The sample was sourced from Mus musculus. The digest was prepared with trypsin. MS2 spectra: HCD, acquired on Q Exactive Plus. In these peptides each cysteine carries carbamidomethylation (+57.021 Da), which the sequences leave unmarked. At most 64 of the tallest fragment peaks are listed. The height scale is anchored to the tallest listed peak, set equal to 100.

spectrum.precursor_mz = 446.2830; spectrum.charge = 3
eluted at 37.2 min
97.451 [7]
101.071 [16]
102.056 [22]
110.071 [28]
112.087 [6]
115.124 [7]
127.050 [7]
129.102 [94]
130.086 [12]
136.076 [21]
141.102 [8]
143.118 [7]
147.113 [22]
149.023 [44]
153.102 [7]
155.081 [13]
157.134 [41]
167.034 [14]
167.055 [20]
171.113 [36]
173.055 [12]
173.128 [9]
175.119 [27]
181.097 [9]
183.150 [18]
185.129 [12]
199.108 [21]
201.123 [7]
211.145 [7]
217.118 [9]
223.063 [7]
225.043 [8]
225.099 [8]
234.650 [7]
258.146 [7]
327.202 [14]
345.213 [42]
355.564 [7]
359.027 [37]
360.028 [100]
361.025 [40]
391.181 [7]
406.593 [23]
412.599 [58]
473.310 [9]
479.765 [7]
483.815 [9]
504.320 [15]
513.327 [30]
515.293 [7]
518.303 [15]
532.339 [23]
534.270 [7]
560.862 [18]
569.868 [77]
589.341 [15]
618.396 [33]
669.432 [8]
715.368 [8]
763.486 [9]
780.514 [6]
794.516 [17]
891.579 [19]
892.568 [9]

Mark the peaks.
129.102 → y1-H2O
569.868 → y10++
412.599 → y11+++
345.213 → y3
171.113 → a2
618.396 → y11++
513.327 → y9++
147.113 → y1
199.108 → b2
560.862 → y10-H2O++
504.320 → y9-H2O++
327.202 → y3-H2O
130.086 → y1-NH3
473.310 → y4
181.097 → b2-H2O
669.432 → y6
112.087 → imm(R-NH3)

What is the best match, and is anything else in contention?
TPLTRVPVKPTK (99%)